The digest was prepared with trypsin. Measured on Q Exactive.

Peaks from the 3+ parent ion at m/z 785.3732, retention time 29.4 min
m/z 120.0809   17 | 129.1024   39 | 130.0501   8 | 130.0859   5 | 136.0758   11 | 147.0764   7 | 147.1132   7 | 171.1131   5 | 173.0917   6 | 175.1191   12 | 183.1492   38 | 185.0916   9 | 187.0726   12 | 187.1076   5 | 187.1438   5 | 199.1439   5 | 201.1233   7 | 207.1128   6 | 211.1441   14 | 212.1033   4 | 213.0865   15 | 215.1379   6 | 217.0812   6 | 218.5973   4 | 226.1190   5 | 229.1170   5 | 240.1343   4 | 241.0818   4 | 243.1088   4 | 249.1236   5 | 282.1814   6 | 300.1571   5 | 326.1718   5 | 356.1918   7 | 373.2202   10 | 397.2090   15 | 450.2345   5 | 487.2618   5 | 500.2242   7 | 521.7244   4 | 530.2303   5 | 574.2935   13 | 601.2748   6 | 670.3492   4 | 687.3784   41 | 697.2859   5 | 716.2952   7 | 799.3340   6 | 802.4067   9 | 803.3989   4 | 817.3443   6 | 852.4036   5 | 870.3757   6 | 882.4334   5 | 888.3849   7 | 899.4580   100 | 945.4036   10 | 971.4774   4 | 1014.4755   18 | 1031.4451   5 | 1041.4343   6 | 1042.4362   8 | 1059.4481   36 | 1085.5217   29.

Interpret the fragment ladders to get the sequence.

The 3+ precursor ion, m/z 785.3732, has neutral mass 2353.098 Da.

y series read C-terminus first; origin at water plus a proton (19.018):
y1 175.1191: +156.1013 = R
y3 373.2202: +198.1011 = a gap, perhaps P + T
y4 487.2618: +114.0416 = N
y5 574.2935: +87.0317 = S
y6 687.3784: +113.0849 = L/I
y7 802.4067: +115.0283 = D
y8 899.4580: +97.0513 = P
y9 1014.4755: +115.0175 = D
y10 1085.5217: +71.0462 = A
Delta (MH+ - last y): 1268.58 = a gap, not read here

b series, N-terminal residue first, counted from a proton (1.007):
b? 500.2242: +499.2169 = a gap, not read here
b? 601.2748: +101.0506 = T
b? 716.2952: +115.0204 = D
b? 817.3443: +101.0491 = T
b? 888.3849: +71.0406 = A
b? 945.4036: +57.0187 = G
b? 1059.4481: +114.0445 = N

From b 1059.4481, y 1085.5217 and the neutral mass: 210.14 = a gap, perhaps L/I + P

Partial sequence: {499.2169}TDTAGN{210.14}ADPDLSN{198.1011}R. Any L could be I.

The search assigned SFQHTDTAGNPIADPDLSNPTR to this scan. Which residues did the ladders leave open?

SFQH accounts for the 499.2169 gap (calc. 499.218).
PI accounts for the 210.14 gap (calc. 210.137).
PT accounts for the 198.1011 gap (calc. 198.100).
Calculated mass 2353.093 Da; observed 2353.098 Da.

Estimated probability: 99%
Fragment assignments: [(120.08, "immonium F"), (173.09, "internal TA"), (175.12, "y1"), (183.15, "internal PI-CO"), (185.09, "internal DP-CO"), (187.07, "internal AD"), (201.12, "internal LS"), (207.11, "a2"), (211.14, "internal PI"), (212.10, "internal NP"), (213.09, "internal DP"), (217.08, "internal TD"), (229.12, "internal DL"), (243.11, "internal AGN"), (282.18, "internal PIA"), (300.16, "internal IAD"), (326.17, "internal PDL"), (356.19, "y3-NH3"), (373.22, "y3"), (397.21, "internal PIAD"), (450.23, "y8++"), (487.26, "y4"), (500.22, "b4"), (530.23, "b10++"), (574.29, "y5"), (601.27, "b5"), (670.35, "y6-NH3"), (687.38, "y6"), (716.30, "b6"), (799.33, "b7-H2O"), (802.41, "y7"), (817.34, "b7"), (870.38, "b8-H2O"), (882.43, "y8-NH3"), (888.38, "b8"), (899.46, "y8"), (945.40, "b9"), (1014.48, "y9"), (1041.43, "b10-H2O"), (1042.44, "b10-H2O 13C"), (1059.45, "b10"), (1085.52, "y10")]